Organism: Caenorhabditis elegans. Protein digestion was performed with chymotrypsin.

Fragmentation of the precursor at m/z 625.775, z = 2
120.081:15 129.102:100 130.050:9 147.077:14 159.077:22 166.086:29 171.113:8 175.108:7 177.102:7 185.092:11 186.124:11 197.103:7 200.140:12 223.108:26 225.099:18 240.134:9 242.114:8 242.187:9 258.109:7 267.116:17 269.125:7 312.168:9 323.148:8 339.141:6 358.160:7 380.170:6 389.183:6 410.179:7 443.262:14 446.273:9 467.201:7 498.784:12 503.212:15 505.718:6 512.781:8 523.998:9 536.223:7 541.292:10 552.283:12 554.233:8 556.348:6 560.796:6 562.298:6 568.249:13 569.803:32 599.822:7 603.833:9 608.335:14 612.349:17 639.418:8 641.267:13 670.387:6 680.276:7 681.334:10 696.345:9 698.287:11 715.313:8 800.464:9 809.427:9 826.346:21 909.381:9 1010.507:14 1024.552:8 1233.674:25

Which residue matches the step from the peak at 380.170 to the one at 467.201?
The interval measures 87.031 and matches serine (S), residue mass 87.032.

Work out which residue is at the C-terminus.
F (phenylalanine).

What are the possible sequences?
  GQHGSSSGQTTGF (99%)

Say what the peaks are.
{"Imm-F": 120.081, "y_1": 166.086, "y_2": 223.108, "b_3": 323.148, "b_4": 380.170, "internal QHGS": 410.179, "b_5": 467.201, "b_11-H2O^2": 505.718, "b_6-H2O": 536.223, "b_6": 554.233, "b_7": 641.267, "b_8-H2O": 680.276, "b_8": 698.287, "b_9": 826.346, "b_10-H2O": 909.381}

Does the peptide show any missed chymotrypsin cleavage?
None were missed.

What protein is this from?
Filaggrin-2 (FLG2, Q5D862, Homo sapiens), residues 1013 to 1025.